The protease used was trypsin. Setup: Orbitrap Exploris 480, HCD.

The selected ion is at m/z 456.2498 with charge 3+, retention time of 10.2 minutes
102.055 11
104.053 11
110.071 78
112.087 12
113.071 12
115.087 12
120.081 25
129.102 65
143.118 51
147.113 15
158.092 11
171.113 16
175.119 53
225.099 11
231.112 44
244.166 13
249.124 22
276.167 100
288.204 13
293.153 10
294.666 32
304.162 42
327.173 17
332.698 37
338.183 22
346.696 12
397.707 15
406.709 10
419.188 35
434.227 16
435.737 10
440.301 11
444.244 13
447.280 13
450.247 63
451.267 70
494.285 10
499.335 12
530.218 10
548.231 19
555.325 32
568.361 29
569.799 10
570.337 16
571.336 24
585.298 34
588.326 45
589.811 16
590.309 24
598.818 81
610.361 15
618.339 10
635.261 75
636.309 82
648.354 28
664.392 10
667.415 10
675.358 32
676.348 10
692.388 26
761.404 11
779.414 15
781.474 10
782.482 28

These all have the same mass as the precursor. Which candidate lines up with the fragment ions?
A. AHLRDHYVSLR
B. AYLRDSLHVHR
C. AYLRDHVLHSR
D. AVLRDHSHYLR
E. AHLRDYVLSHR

D
b and y ions matched: 3 for A, 2 for B, 2 for C, 16 for D and 2 for E.

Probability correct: 0.99
Fragment ions:
175.12,y1
288.20,y2
451.27,y3
588.33,y4
294.67,y4(2+)
675.36,y5
338.18,y5(2+)
406.71,y6(2+)
598.82,y9(2+)
648.35,y10(2+)
171.11,b2
440.30,b4
555.33,b5
692.39,b6
346.70,b6(2+)
779.41,b7
158.09,y1-NH3
397.71,y6-H2O(2+)
589.81,y9-H2O(2+)
590.31,y9-NH3(2+)
761.40,b7-H2O
143.12,a2
664.39,a6
450.25,parent-H2O(3+)
225.10,internal HS
110.07,immonium H
112.09,immonium R-NH3